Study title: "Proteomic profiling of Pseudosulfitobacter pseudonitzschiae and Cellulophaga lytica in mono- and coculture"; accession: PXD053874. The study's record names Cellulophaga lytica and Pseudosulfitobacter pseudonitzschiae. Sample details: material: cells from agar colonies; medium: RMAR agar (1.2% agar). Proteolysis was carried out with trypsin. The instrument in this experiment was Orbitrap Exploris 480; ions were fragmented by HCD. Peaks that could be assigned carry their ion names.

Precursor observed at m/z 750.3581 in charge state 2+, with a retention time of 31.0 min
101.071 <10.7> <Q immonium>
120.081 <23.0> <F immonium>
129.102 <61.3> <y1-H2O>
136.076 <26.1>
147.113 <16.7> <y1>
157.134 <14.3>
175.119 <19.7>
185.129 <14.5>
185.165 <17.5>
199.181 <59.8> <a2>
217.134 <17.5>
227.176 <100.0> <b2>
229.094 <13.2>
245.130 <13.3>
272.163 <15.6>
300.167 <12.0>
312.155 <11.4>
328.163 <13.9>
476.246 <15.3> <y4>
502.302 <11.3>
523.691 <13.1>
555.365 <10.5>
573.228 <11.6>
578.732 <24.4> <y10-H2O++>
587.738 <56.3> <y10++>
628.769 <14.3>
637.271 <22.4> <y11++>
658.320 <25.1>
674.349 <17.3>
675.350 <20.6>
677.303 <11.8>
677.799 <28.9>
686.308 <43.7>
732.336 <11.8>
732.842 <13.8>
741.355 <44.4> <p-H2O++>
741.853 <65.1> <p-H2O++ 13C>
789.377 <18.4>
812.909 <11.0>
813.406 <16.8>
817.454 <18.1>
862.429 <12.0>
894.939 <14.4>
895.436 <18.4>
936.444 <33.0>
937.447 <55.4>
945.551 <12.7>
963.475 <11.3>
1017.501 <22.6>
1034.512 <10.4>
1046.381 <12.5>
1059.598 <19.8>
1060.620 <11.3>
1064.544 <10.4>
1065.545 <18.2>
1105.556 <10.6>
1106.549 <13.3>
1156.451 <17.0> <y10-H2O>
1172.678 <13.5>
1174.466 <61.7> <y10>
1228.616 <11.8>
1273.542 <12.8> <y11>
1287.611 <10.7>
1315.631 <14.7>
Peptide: IIVPVDFSDQSNK with a calcium ion in place of two protons (+37.947 Da); the site is not settled
Match probability: 40%
Observed mass: 1498.702 Da